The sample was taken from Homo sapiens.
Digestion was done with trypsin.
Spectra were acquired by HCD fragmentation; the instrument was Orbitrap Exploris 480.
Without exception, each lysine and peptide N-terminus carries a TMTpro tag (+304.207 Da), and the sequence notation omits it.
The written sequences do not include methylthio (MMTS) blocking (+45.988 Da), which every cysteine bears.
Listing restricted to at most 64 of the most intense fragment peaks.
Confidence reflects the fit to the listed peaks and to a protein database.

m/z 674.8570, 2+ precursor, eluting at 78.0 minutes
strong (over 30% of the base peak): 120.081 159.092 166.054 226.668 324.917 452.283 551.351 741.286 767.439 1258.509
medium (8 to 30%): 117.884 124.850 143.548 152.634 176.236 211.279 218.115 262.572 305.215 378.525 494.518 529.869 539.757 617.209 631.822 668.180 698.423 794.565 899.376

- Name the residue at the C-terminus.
  M = methionine.

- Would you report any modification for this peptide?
  Yes (oxidation on M9).

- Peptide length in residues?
  Its length is 9 residues.

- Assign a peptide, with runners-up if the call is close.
  - FVFSLVDAM(ox) - very strong

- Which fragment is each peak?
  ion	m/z
immonium F	120.081
y(1)	166.054
b(1)	452.283
b(2)	551.351
b(4)-H2O	767.439
b(3)	698.423
whole tag	305.215

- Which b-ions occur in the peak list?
  b1, b2 and b3.

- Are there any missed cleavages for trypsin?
  Count: 0.

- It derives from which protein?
  Malate dehydrogenase, mitochondrial (MDH2, P40926), residues 258 to 266.

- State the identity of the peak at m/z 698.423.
  The peak at m/z 698.423 comes from b(3), that is, the first 3 residues (FVF), charge 1+.